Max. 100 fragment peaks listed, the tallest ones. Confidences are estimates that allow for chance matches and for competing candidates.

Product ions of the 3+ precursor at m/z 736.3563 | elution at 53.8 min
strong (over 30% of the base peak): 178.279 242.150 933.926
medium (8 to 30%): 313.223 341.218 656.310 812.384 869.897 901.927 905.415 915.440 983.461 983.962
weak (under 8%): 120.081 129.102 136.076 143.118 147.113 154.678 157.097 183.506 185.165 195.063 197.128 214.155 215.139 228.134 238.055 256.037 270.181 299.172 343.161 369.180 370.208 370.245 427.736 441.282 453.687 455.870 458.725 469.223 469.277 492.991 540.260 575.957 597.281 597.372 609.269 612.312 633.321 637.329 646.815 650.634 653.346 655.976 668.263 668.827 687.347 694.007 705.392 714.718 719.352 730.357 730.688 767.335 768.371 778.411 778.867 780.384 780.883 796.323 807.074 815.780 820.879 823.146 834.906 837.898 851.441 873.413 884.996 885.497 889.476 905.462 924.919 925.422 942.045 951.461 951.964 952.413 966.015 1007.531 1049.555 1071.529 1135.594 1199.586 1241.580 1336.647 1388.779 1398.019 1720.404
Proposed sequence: AGLVGADGETHQGVFDIAFM[+15.9949]R 99%
Monoisotopic mass: 2206.0477 Da
Intensity explained: 71%
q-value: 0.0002
Order taken from the database: A1-L3, G8-E9, F19-R21
Labelled peaks: 120.081 (immonium F) | 129.102 (VG-CO internal) | 157.097 (VG internal) | 214.155 (a(3)) | 228.134 (VGA internal) | 242.150 (b(3)) | 270.181 (GLV internal) | 313.223 (a(4)) | 341.218 (b(4)) | 343.161 (VGAD internal) | 441.282 (a(6)) | 469.223 (y(3)) | 469.277 (b(6)) | 540.260 (y(4)) | 597.281 (b(13)^2+) | 646.815 (b(14)^2+) | 653.346 (y(5)) | 655.976 (y(18)^3+) | 656.310 (y(18)^3+ isotope) | 668.827 (y(11)^2+) | 719.352 (y(12)^2+) | 730.357 (precursor-H2O^3+) | 730.688 (precursor-NH3^3+) | 768.371 (y(6)) | 780.384 (y(14)-CH4SO^2+) | 780.883 (y(14)-CH4SO^2+ isotope) | 812.384 (y(14)^2+) | 837.898 (y(15)-CH4SO^2+) | 851.441 (y(7)-CH4SO) | 869.897 (y(15)^2+) | 873.413 (y(16)-CH4SO^2+) | 901.927 (y(17)-CH4SO^2+) | 905.415 (y(16)^2+) | 915.440 (y(7)) | 924.919 (y(17)-H2O^2+) | 925.422 (y(17)-H2O^2+ isotope) | 933.926 (y(17)^2+) | 951.461 (y(18)-CH4SO^2+) | 951.964 (y(18)-CH4SO^2+ isotope) | 983.461 (y(18)^2+) | 983.962 (y(18)^2+ isotope) | 1007.531 (y(9)-CH4SO) | 1071.529 (y(9)) | 1135.594 (y(10)-CH4SO) | 1199.586 (y(10)) | 1336.647 (y(11))

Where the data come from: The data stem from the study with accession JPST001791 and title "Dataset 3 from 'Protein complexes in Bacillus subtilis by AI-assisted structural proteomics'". The specimen is from Bacillus subtilis subsp. subtilis str. 168. Experimental condition: strain: 168; material: cells, soluble proteome; treatment: in-cell crosslinking with DSSO; extract: crosslinked peptides enriched by cation exchange and size exclusion chromatography. The digest was prepared with trypsin. Recorded on Orbitrap Fusion Lumos.